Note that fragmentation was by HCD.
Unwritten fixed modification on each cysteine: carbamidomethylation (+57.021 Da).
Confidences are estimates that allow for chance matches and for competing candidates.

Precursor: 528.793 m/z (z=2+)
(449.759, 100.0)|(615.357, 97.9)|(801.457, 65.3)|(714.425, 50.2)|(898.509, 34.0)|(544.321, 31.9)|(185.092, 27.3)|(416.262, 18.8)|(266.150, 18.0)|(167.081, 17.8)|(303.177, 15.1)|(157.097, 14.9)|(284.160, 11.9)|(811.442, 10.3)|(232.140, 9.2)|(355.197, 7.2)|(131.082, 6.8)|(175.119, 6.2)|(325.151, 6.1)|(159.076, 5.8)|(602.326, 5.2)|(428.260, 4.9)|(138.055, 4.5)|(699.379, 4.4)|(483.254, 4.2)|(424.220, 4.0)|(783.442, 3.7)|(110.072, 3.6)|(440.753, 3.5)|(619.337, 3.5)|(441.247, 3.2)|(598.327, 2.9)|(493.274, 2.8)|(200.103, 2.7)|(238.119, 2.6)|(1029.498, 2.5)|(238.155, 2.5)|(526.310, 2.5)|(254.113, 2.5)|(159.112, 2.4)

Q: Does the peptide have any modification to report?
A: No, nothing to report.

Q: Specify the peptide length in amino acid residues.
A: Its length is 11 residues.

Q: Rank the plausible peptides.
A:
  ASPSVAQLAGR - confident

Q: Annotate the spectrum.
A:
131.082 a2
157.097 internal-SP-28
159.076 b2
167.081 internal-SP-18
175.119 y1
185.092 internal-SP
200.103 internal-AQ
232.140 y2
238.119 b3-18
266.150 internal-PSV-18
284.160 internal-PSV
303.177 y3
325.151 b4-18
355.197 internal-PSVA
416.262 y4
424.220 b5-18
440.753 y9-18^2+
441.247 y9-17^2+
449.759 y9^2+
483.254 internal-PSVAQ
493.274 y10^2+
544.321 y5
598.327 y6-17
615.357 y6
714.425 y7
783.442 y8-18
801.457 y8
898.509 y9

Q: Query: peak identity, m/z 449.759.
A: m/z 449.759 represents y9^2+, namely the last 9 residues (PSVAQLAGR), charge 2+.